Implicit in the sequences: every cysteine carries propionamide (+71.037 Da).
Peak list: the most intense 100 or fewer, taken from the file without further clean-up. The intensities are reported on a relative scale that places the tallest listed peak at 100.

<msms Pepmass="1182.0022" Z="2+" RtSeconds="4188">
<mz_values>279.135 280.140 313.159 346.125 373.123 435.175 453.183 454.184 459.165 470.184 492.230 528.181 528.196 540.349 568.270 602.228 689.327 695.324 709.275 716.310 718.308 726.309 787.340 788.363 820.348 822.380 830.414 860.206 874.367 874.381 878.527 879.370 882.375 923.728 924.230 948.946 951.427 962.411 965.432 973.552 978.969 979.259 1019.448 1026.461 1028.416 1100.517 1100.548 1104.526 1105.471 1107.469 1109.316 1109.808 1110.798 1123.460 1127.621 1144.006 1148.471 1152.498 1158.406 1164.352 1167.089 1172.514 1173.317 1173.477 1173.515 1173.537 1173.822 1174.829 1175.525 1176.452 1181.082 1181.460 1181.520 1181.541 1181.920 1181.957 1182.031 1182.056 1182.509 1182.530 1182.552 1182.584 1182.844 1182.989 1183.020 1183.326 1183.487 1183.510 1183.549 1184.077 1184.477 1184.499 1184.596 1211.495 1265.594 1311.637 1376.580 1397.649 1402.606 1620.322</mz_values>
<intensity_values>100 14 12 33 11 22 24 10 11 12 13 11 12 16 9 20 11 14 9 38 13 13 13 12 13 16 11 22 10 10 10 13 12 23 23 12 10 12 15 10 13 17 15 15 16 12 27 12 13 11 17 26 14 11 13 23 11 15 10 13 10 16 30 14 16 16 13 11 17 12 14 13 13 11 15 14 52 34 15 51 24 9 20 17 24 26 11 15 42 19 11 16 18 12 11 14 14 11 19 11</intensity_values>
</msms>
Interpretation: SGLDDVEASSSYSNEQQLCPY
Confidence: 0.99
Elemental formula: C98H147N25O41S | Calculated mass: 2361.9907 Da | Cleavages seen: 9 of 20 | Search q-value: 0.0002 | Protein: E3 ubiquitin-protein ligase makorin-2 (MKRN2, Q9H000) | Taxon: Homo sapiens | Precursor neutral mass: 2361.990 Da | Specificity: one end was not made by the enzyme | Order not shown by the fragments: S1-E7, S11-Y12, S13-N14, Q16-L18, P20-Y21
Assigned peaks: y2 279.135, y3 453.183, y6 822.380, y7 951.427, y9 1152.498, y11 1402.606, b7 716.310, b8 787.340, b9 874.381, b12 1211.495, b5-H2O 470.184, a12 1183.510, parent-NH3^2 1173.477, y2+i 280.140, y3+i 454.184

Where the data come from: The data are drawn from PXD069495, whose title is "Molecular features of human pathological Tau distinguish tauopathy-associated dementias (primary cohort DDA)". This one is from Homo sapiens. Digestion of the proteins employed trypsin. The mass spectrometer was timsTOF Pro.